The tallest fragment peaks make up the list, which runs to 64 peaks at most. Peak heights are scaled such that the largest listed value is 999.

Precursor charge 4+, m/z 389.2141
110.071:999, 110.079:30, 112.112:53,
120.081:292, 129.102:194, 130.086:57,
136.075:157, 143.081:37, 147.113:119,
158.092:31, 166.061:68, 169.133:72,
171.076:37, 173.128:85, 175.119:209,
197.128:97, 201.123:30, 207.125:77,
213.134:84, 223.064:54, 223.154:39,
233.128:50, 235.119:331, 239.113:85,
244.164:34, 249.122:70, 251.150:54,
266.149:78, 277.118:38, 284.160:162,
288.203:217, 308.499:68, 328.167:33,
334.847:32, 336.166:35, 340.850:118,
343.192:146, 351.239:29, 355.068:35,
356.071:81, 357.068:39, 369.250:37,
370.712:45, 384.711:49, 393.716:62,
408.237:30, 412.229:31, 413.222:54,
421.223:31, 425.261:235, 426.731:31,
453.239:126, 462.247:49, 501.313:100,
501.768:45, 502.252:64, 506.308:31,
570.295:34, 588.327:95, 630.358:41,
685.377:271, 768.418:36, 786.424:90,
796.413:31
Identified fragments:
y1 175.119
y2 288.203
y3 425.261
y3 2+ 213.134
y4 588.327
y5 685.377
y5 2+ 343.192
y6 786.424
y6 2+ 393.716
y7 2+ 462.247
y7 3+ 308.499
y8 3+ 340.850
y11 3+ 453.239
b2 197.128
b3 284.160
b7 768.418
b7 2+ 384.711
y1-NH3 158.092
y3-NH3 408.237
y8-H2O 2+ 501.768
y9-H2O 2+ 570.295
b3-H2O 266.149
a1 112.112
a2 169.133
int SL-CO 173.128
int SL 201.123
int HP-CO 207.125
int LH-CO 223.154
int HP 235.119
int HT 239.113
int LH 251.150
int PHT 336.166
imm(H) 110.071
imm(Y) 136.075
Peptide candidates:
1. (+26.02)-LGSLHPHTPYHIR, 85%
2. none of these, 15%
Mass error: +0.7 ppm; Intensity explained: 70%; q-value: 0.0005; Source protein: Tyrosine-protein kinase receptor UFO (AXL, P30530); Protein's organism: Homo sapiens

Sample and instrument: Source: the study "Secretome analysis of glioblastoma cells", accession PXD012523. Sample from Homo sapiens. Sample conditions: strain: LN308 glioblastoma cell line; material: conditioned medium (secretome); medium: serum-free DMEM; extract: ethanol-precipitated proteins, tryptic digest. The digest was prepared with trypsin. Fragmentation by HCD; spectra measured on Q Exactive.